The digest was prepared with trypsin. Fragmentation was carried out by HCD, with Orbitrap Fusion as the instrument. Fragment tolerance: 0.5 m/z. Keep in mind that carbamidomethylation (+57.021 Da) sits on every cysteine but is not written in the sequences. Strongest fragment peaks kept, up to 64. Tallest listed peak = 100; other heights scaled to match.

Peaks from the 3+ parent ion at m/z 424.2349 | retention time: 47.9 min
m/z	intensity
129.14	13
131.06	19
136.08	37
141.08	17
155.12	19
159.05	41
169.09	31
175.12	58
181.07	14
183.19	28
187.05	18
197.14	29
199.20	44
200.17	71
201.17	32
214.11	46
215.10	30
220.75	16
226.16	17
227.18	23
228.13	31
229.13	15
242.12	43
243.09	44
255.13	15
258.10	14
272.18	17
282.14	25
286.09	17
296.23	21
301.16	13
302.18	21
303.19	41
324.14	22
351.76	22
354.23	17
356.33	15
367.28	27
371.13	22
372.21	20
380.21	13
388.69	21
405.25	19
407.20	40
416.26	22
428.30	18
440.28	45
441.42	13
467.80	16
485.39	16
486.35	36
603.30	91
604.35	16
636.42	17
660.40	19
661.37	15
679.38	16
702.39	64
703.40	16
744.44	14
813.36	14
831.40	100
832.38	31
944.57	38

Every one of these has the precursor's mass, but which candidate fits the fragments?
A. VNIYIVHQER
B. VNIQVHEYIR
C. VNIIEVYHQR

VNIIEVYHQR, listed as C.

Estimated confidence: 0.99
Interpreted peaks:
831.40	y6
603.30	y4
702.39	y5
175.12	y1
214.11	b2
440.28	y3 or b4
303.19	y2
407.20	b7-H2O^2 or y6-H2O^2
944.57	y7
136.08	Y immonium
832.38	y6+i
197.14	b2-NH3
351.76	y5^2
416.26	y6^2 or b7^2
302.18	y4^2
604.35	y4+i
220.75	y3^2 or b4^2
703.40	y5+i
813.36	y6-H2O or b7-H2O